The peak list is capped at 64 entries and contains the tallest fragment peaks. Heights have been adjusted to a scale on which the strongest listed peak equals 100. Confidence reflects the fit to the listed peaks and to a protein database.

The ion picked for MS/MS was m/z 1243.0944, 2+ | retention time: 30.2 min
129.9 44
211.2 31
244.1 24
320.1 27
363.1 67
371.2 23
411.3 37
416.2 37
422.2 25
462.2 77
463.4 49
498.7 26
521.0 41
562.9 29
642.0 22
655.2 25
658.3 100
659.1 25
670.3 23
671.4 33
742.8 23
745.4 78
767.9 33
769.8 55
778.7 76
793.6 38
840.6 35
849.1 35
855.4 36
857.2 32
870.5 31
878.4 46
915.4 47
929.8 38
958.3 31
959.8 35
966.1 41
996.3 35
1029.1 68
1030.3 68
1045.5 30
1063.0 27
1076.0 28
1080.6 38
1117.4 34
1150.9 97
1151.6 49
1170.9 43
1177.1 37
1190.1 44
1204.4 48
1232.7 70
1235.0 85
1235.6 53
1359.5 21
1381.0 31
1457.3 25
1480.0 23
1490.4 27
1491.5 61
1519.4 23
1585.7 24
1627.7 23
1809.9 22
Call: VSHSQNDNIAESSSAVNSPVVSEK
Chance of being right: 90%
Precursor mass error: +0.6 ppm
Order taken from the database: V1-S12, S13-N17, P19-V20, S22-K24
Ion assignments: [(363.1, "y3"), (462.2, "y4"), (658.3, "y6"), (745.4, "y7"), (642.0, "b12 2+"), (1809.9, "b18-H2O"), (659.1, "y6 isotope")]

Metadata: Sample species: Xenopus laevis. Sample conditions: material: egg extract; extract: biotinylated H3.3 N-terminal tail peptide pull-down, streptavidin beads. Digestion enzyme: trypsin. MS2 spectra: HCD, acquired on Orbitrap Fusion. The fragment scans are low resolution (about ±0.5 m/z).